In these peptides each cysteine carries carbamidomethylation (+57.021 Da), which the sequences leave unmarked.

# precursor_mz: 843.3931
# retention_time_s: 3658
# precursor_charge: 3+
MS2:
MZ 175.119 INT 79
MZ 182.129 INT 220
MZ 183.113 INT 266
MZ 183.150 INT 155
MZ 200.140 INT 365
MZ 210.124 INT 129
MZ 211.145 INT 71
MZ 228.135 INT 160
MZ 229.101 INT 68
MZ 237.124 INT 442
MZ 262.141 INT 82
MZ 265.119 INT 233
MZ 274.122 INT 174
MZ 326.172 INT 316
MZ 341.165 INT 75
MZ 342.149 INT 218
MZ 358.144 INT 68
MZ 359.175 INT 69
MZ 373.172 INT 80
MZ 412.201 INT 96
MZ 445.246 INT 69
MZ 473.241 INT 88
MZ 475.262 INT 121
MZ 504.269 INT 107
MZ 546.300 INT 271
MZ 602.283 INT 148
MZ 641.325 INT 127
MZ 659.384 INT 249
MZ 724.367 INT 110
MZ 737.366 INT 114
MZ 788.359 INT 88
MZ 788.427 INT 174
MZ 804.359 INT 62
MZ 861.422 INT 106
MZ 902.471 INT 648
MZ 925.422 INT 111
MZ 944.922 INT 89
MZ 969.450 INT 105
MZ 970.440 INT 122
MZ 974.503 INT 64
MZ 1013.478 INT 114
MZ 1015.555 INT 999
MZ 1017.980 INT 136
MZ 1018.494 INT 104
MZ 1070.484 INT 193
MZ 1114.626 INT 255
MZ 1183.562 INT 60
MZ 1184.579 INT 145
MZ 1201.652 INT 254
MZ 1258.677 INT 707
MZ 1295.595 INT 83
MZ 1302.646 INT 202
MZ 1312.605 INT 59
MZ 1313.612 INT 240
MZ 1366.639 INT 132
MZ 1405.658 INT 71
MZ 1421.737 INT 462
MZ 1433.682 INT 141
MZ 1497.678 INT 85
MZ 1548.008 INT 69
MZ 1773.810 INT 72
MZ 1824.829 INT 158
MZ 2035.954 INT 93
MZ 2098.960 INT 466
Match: QVMAPLDFEMAQELHM[+15.9949]HLEDK - 0.99
Modifications: oxidation on M16
Molecular formula: C109H170N28O35S3
Calculated mass: 2527.1546 Da
Mass error: +1.2 ppm
Explained intensity: 36%
Cleavages seen: 13 of 20
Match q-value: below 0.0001
Observed mass: 2527.157 Da
Peak identities: 200.140 [a2]; 210.124 [b2-H2O]; 228.135 [b2]; 262.141 [y2]; 326.172 [int(PLD)]; 341.165 [b3-H2O]; 342.149 [b3-NH3]; 359.175 [b3]; 373.172 [y3-H2O]; 412.201 [b4-H2O]; 473.241 [int(PLDF)]; 504.269 [y4]; 602.283 [int(PLDFE)]; 641.325 [y5]; 724.367 [y6-CH4SO]; 737.366 [b7-H2O]; 788.359 [y6]; 861.422 [y7-CH4SO]; 925.422 [y7]; 944.922 [y15(2+)]; 974.503 [y8-CH4SO]; 1013.478 [b9-H2O]; 1295.595 [y10]; 1302.646 [y11-CH4SO]; 1366.639 [y11]; 1433.682 [y12-CH4SO]; 1497.678 [y12]; 1773.810 [y14]; 1824.829 [y15-CH4SO]; 2098.960 [y17]
Probably co-isolated: TYYGSVLNEIATQAR, 2+, precursor 843.44. Ions: 175.119 [y1]; 265.119 [b2]; 475.262 [y4]; 546.300 [y5]; 659.384 [y6]; 788.427 [y7]; 902.471 [y8]; 1015.555 [y9]; 1114.626 [y10]; 1201.652 [y11]; 1258.677 [y12]; 1421.737 [y13]

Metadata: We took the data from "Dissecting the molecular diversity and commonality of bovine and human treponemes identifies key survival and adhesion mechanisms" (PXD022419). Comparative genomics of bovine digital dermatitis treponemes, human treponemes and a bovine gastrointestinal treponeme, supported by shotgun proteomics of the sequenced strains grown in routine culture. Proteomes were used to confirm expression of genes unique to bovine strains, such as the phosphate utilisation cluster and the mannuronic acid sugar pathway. Sample conditions: organism: Treponema phagedenis; material: cell pellet. The proteins had been digested by trypsin. The peptides were measured on Q Exactive.